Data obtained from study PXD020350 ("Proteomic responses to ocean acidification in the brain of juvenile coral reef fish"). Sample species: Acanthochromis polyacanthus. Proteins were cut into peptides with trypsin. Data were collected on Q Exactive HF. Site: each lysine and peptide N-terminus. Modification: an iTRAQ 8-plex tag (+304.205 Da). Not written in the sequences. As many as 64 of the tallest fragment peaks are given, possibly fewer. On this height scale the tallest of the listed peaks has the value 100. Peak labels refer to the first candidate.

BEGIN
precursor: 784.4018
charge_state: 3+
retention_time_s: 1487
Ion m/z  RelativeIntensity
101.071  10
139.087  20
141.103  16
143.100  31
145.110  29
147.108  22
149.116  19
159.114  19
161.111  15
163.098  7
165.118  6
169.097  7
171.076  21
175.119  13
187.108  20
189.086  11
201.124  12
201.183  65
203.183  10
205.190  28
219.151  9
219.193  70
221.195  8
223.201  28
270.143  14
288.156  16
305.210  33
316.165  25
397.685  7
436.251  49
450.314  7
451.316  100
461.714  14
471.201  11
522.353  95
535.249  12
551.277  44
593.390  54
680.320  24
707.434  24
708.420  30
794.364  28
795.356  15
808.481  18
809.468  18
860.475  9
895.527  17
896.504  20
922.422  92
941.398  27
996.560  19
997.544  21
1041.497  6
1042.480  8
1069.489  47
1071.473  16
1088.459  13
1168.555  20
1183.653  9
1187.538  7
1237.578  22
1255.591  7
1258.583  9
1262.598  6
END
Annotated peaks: 451.316 is y1; 522.353 is y2; 593.390 is y3; 707.434 is y4; 808.481 is y5; 996.560 is y7; 270.143 is internal VTS-H2O; 288.156 is internal VTS; 305.210 is whole tag
Likeliest peptide: M(+15.99)DENEFVAVTSTNAAK, probability 90%
Modified residues: oxidation on M1; Error: -4.3 ppm; Backbone bonds with an ion: 6 of 15; Source protein: Dihydropyrimidinase like 4 (A0A3Q1FNV8); Order not fixed by the main ion series: M1-V9, T10-S11